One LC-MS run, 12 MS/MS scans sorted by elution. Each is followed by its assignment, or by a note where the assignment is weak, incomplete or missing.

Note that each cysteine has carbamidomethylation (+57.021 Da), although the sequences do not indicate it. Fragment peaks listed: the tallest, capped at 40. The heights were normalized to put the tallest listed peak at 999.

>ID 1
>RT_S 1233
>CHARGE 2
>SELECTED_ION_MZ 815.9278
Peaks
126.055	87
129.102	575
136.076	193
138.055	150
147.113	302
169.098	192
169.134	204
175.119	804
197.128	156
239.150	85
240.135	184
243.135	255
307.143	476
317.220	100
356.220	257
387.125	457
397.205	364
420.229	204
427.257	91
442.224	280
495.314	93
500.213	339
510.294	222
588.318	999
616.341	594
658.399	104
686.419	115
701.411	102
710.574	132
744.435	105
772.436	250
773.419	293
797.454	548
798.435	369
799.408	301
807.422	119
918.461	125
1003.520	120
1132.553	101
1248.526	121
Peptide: QKELESVCNPVVTK 60%
Fragment assignments:
129.10: y(1)-H2O
147.11: y(1)
239.15: b(2)-H2O
240.14: b(2)-NH3
799.41: y(7)-H2O
807.42: prec-NH3^2
1003.52: y(9)
1132.55: y(10)

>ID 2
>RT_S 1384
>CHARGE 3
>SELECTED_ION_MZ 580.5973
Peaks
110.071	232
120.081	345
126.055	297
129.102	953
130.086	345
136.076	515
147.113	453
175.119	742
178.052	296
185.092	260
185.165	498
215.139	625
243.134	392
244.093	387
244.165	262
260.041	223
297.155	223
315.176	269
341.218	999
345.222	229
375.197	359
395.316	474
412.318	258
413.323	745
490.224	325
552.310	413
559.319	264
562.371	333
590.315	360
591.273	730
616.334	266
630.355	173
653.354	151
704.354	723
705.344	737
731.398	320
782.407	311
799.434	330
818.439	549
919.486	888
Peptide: no reliable match

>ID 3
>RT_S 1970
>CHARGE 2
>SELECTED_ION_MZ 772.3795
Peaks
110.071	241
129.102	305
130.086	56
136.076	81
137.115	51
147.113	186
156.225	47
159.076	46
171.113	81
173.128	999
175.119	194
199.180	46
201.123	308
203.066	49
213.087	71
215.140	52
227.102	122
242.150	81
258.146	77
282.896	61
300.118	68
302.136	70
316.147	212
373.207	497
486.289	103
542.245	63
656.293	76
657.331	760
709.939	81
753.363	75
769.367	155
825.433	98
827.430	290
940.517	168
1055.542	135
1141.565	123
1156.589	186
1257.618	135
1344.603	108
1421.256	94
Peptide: unassigned

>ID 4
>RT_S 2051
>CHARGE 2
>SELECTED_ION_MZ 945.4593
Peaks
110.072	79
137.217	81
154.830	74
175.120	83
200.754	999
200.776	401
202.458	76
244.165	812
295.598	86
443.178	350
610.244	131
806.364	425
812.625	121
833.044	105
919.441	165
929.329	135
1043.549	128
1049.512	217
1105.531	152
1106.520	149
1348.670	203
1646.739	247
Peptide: TPDEVADLPVHEEVDPK 90%
Calculated mass: 1888.9054 Da; Precursor mass error: -0.7 ppm; Explained intensity: 37%; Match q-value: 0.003; Order not fixed by the main ion series: T1-E4, A6-L8, P9-D15, P16-K17
Fragment assignments:
110.07: imm H
244.17: y(2)
443.18: b(4)
1049.51: y(9)
1348.67: y(12)
1646.74: b(15)

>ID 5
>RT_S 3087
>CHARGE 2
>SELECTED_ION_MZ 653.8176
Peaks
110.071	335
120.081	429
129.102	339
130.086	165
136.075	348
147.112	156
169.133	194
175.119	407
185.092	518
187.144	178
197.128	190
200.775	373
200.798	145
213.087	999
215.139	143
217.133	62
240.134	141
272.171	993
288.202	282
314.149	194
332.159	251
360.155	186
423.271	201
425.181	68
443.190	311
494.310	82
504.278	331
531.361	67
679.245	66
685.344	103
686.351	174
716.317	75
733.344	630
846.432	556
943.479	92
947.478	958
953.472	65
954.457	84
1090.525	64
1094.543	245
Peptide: no confident match

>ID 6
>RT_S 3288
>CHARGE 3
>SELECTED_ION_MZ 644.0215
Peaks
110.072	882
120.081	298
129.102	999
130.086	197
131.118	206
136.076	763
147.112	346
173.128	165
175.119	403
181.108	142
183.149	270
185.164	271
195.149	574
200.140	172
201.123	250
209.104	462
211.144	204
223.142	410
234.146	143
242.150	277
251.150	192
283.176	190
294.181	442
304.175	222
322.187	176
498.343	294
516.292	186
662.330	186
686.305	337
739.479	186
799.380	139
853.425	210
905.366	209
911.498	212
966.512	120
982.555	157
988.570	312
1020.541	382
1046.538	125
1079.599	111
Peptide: LQADISPGKPNTMIAVFK 60%
Fragment assignments:
120.08: imm F
129.10: y(1)-H2O
130.09: y(1)-NH3
147.11: y(1)
242.15: b(2)
294.18: y(2)
1020.54: y(9)

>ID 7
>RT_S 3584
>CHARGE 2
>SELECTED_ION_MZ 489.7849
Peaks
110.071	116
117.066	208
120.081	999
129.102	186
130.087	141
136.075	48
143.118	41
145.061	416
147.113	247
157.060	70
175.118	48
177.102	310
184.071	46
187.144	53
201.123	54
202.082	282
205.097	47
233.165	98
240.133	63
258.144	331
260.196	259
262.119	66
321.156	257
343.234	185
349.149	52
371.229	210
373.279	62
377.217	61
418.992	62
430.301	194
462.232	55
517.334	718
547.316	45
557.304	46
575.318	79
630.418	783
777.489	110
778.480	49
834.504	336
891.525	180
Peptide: SGGFLSGLIK 80%; else GSGFLSGLLK 15%
Different peptides fit this precursor.
Fragment assignments under the best match:
117.07: a(2)
120.08: imm F
129.10: y(1)-H2O
130.09: y(1)-NH3
145.06: b(2)
147.11: y(1)
177.10: internal GF-CO
184.07: b(3)-H2O
201.12: internal LS
202.08: b(3)
205.10: internal GF
240.13: internal LSG-H2O
258.14: internal LSG
260.20: y(2)
262.12: internal GGF
321.16: a(4)
349.15: b(4)
371.23: internal LSGL
373.28: y(3)
430.30: y(4)
462.23: b(5)
517.33: y(5)
630.42: y(6)
777.49: y(7)
834.50: y(8)
891.53: y(9)

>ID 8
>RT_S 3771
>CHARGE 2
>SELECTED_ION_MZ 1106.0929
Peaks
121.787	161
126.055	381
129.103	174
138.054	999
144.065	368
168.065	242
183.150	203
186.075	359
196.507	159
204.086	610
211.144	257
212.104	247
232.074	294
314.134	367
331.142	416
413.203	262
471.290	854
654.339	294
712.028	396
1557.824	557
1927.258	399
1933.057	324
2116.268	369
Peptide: LPTDVQPYHYNIVLSPNLK 60%
Fragment assignments:
129.10: y(1)-H2O
183.15: a(2)
211.14: b(2)
314.13: internal PTD
413.20: internal PTDV
471.29: y(4)
654.34: b(6)
1557.82: y(13)

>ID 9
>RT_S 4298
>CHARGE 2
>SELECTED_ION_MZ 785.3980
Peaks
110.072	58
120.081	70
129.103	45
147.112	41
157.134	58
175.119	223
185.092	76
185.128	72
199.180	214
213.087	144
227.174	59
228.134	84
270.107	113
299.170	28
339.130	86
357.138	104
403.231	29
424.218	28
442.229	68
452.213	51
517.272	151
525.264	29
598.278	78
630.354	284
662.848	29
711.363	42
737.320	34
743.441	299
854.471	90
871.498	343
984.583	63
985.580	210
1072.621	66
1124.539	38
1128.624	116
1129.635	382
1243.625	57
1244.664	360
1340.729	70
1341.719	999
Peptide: no reliable match
A peptide near this m/z would explain some peaks: ILPDGSLQIINLDR (2+, m/z 783.95): y(1) 175.12, b(2) 227.17, y(3) 403.23, y(4) 517.27, y(5) 630.35, y(6) 743.44, y(7) 871.50, y(8) 984.58

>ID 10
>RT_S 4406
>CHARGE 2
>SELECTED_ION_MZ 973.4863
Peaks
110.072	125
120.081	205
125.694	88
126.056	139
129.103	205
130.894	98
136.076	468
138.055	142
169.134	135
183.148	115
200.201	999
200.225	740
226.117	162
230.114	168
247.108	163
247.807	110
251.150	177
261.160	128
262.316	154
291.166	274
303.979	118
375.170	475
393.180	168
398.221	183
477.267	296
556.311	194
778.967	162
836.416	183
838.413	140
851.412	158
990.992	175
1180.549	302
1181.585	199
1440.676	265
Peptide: YTQLFINNNFVDSVSGK 90%
Calculated mass: 1944.9581 Da; Precursor mass error: -0.0 ppm; Explained intensity: 33%; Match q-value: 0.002; Order not fixed by the main ion series: Y1-Q3, L4-I6, N7-D12, S13-V14, S15-K17
Fragment assignments:
120.08: imm F
129.10: y(1)-H2O
136.08: imm Y
247.11: b(2)-H2O
291.17: y(3)
375.17: b(3)-H2O
393.18: b(3)
477.27: y(5)
1180.55: y(11)

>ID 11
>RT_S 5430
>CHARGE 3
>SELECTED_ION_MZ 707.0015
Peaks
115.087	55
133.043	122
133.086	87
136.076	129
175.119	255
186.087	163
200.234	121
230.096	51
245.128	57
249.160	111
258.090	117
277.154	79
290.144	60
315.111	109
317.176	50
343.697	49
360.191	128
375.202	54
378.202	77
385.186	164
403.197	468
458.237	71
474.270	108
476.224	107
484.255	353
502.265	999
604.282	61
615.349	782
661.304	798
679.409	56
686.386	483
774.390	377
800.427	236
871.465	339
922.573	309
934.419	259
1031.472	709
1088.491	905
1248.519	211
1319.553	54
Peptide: none found

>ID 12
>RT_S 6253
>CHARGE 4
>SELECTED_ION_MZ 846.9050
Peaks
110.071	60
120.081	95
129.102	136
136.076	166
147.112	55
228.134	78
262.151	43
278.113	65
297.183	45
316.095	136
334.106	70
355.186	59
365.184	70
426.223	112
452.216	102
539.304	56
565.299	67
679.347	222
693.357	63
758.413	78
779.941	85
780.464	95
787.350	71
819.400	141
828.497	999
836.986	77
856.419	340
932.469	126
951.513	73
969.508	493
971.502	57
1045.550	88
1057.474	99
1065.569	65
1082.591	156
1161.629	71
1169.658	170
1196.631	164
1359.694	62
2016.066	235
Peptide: no reliable match

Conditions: This sample is of Apis mellifera origin. The protease here was trypsin. The spectra were recorded on Q Exactive.